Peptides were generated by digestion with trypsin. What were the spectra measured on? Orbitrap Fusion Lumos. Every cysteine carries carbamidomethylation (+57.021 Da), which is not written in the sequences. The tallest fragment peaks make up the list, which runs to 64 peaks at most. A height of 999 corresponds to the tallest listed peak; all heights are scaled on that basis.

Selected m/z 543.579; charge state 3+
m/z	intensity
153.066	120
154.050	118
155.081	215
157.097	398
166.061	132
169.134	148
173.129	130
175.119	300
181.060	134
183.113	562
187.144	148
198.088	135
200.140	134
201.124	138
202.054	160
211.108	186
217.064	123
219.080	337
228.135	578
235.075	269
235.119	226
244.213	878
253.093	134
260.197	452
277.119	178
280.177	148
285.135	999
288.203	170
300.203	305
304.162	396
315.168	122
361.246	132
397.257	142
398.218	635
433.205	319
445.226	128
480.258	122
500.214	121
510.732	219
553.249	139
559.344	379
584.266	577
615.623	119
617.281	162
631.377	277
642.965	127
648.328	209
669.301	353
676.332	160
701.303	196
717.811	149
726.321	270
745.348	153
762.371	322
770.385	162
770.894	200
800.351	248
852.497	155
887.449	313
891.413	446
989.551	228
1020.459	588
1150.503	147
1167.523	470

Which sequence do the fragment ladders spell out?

Since the precursor at m/z 543.579 has charge 3+, its neutral mass is 1627.715 Da.

Take water plus a proton (19.018) as the start and read the y series from the C-terminus:
y1 175.119: +156.101 = R
y2 304.162: +129.043 = E
y3 433.205: +129.043 = E
y5 648.328: +215.123 = tentatively K + S, order unknown
y6 762.371: +114.043 = N
y7 891.413: +129.042 = E
y8 1020.459: +129.046 = E
y9 1167.523: +147.064 = F
The whole peptide (MH+) lies 461.20 above the last y ion, matching an unassigned stretch

b series, N-terminal end first, starting from the mass of a proton (1.007):
b2 228.135: +227.128 = tentatively A + R, or L/I + N, or Q + V, order unknown
b3 315.168: +87.033 = S

b 315.168 plus y 1167.523 differs from the neutral mass plus two protons by 147.04 = M(+15.99)

Combined: [227.128 Da]SM[+15.9949]FEEN[215.123 Da]EER. These steps give only the mass of each gap.

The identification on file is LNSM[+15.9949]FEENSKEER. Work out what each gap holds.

227.128 Da is LN, whose residues add up to 227.127.
215.123 Da is SK, whose residues add up to 215.127.
Its calculated mass is 1627.715 Da, and the precursor gives 1627.715.

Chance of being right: 99%
What each peak is:
y8+: 1020.459
b2+: 228.135
y9++: 584.266
y9+: 1167.523
y7+: 891.413
y2+: 304.162
y11-CH4SO++: 669.301
y6+: 762.371
y3+: 433.205
y1+: 175.119
y8++: 510.732
y5+: 648.328
y11++: 701.303
b2-NH3+: 211.108
y6-NH3+: 745.348
y9-NH3+: 1150.503
a2+: 200.140
b3+: 315.168